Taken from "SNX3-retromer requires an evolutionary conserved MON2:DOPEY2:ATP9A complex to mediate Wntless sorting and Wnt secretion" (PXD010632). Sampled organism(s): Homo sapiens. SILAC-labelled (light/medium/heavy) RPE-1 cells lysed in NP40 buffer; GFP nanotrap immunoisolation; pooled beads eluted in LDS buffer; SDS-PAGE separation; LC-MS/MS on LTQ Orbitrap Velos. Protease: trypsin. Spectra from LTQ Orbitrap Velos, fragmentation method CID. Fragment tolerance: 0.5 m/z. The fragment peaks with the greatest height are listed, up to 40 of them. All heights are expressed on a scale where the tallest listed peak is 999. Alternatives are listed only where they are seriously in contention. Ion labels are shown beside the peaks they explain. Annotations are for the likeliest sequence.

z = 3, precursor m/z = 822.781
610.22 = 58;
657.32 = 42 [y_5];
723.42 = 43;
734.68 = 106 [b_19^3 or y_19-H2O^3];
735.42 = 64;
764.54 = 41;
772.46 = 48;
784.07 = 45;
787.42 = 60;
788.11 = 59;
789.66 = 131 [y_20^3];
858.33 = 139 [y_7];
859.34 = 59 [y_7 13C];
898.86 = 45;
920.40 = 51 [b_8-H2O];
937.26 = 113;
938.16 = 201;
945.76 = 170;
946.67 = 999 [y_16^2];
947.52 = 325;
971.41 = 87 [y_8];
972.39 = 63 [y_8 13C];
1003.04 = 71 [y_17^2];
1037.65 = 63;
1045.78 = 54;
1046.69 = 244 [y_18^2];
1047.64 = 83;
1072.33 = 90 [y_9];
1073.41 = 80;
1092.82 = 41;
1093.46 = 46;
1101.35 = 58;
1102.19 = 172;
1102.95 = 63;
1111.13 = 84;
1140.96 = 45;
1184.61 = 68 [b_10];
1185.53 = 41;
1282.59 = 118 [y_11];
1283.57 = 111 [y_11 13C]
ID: VFQSLPHENK(+4.03)PLTLSNYQTNK(+4.03) (prob. 0.99)
Modifications: a SILAC label on K10 and a SILAC label on K21 | Bonds covered: 9 of 20 | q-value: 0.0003 | Species: Homo sapiens